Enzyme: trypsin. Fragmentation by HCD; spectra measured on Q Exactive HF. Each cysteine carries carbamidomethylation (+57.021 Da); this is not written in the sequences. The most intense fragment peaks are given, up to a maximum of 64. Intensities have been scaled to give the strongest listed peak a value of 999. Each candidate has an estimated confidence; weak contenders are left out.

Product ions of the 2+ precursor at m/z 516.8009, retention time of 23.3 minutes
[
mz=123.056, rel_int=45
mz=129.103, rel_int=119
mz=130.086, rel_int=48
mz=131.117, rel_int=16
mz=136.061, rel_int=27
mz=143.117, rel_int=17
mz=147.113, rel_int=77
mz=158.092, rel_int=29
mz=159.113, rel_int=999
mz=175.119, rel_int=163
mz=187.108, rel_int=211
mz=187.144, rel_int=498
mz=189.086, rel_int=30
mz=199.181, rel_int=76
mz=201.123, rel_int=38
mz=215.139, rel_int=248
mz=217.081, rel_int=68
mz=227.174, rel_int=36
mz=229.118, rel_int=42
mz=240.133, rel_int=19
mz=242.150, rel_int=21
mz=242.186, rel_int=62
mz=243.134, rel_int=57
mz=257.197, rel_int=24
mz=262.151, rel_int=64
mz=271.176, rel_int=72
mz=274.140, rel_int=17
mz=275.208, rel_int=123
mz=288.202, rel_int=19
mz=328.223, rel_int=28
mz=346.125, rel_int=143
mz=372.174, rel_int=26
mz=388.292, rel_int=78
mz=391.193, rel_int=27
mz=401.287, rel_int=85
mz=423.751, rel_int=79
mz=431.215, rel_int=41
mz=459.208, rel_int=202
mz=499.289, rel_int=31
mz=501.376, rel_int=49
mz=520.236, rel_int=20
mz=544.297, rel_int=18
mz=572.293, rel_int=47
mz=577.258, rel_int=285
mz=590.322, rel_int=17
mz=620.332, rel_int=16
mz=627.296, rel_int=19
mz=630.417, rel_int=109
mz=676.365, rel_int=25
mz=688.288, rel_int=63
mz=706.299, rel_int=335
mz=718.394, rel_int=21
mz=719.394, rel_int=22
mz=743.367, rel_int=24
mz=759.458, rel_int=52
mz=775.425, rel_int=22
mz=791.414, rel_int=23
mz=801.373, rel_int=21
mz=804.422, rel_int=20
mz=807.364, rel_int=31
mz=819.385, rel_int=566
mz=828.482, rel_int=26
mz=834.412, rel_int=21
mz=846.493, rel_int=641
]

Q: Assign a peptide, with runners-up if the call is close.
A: SVSEEIIKK, probability 99%

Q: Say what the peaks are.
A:
129.103	y1-18
130.086	y1-17
147.113	y1
159.113	a2
187.108	b2
257.197	y2-18
274.140	b3
275.208	y2
346.125	internal SEE
372.174	internal EEI
388.292	y3
423.751	y7^2
459.208	internal SEEI
501.376	y4
627.296	b6-18
630.417	y5
759.458	y6
828.482	y7-18
846.493	y7

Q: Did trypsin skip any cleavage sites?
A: The count is 1, after K8.